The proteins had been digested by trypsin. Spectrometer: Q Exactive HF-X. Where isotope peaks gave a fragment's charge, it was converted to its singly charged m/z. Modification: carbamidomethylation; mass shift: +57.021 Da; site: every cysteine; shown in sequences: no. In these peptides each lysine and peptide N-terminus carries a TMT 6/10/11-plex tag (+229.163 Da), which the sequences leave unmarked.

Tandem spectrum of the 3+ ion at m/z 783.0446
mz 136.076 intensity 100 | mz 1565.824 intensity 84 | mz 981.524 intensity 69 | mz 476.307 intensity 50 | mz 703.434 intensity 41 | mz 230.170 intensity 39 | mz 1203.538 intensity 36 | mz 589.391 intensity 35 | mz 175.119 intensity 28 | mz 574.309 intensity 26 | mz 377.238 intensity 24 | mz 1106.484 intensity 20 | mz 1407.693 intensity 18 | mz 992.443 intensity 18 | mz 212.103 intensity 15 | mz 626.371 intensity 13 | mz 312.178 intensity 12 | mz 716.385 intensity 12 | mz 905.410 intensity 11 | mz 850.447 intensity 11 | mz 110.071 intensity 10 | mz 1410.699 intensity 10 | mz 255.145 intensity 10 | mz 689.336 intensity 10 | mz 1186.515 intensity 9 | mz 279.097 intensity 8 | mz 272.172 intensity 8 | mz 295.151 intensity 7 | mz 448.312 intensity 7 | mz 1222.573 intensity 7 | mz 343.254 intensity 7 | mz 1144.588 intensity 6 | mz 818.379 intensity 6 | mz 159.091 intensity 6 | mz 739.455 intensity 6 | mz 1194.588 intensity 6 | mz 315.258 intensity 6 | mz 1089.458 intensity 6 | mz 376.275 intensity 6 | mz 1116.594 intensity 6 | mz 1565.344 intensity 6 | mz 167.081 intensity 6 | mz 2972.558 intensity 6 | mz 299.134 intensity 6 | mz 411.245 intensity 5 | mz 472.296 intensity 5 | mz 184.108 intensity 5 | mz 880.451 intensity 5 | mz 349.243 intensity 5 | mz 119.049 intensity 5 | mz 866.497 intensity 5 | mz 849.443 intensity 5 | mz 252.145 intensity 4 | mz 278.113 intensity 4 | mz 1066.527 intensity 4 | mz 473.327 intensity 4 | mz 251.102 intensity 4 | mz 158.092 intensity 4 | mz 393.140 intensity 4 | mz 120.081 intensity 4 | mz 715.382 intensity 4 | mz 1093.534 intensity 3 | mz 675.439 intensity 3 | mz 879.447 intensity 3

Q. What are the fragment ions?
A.
- imm. Y, 136.076
- b6, 981.524
- b2, 476.307
- b4, 703.434
- tag ion, 230.170
- y10, 1203.538
- b3, 589.391
- y1, 175.119
- y4, 574.309
- b1, 377.238
- y9, 1106.484
- y8, 992.443
- internal-PN, 212.103
- y2, 312.178
- y7, 905.410
- imm. H, 110.071
- y5, 689.336
- y10-NH3, 1186.515
- internal-YD, 279.097
- y2-NH3, 295.151
- a2, 448.312
- b7, 1144.588
- y6, 818.379
- y9-NH3, 1089.458
- a7, 1116.594
- internal-PNS, 299.134
- y3, 411.245
- internal-PN-CO, 184.108
- a1, 349.243
- b5, 866.497
- internal-NY, 278.113
- internal-YD-CO, 251.102
- y1-NH3, 158.092
- internal-NYD, 393.140
- imm. F, 120.081
- a4, 675.439

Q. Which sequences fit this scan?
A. FVINYDYPNSSEDYVHR (99%)

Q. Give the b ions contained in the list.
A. b1, b2, b3, b4, b5, b6 and b7.